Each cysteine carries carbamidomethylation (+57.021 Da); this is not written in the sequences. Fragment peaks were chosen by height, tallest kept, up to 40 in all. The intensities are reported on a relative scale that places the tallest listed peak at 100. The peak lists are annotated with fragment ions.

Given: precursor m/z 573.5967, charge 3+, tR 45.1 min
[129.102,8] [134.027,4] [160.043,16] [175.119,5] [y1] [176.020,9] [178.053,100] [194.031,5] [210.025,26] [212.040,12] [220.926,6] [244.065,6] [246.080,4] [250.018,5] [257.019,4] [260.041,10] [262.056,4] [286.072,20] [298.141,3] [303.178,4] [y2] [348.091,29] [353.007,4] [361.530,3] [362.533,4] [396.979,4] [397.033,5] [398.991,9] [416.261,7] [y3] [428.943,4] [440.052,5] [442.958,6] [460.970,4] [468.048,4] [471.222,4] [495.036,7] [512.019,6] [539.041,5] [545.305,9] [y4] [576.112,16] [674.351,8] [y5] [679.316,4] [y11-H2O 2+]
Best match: EDVAKDEEEEELQR
Estimated confidence: 0.90
Mods: none | Molecular formula: C69H111N19O32 | Matched intensity: 9% | Cleavages seen: 5 of 13 | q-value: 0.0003 | Residues whose order the peaks leave open: E1-E9

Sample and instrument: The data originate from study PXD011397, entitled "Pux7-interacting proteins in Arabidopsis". Sample species: Arabidopsis thaliana. Liquid-grown seedlings; GFP-Trap immunoprecipitation, glycine elution; urea denaturation, reduction, chloroacetamide alkylation, trypsin digestion, C18 tip desalting; nanoLC C18 2 h gradient, Q Exactive Plus positive ESI, data-dependent top-10 HCD. The sample: material: seedlings; medium: liquid GM medium; extract: GFP-Trap pull-down eluate. Digestion protease: trypsin. The experiment used HCD for fragmentation.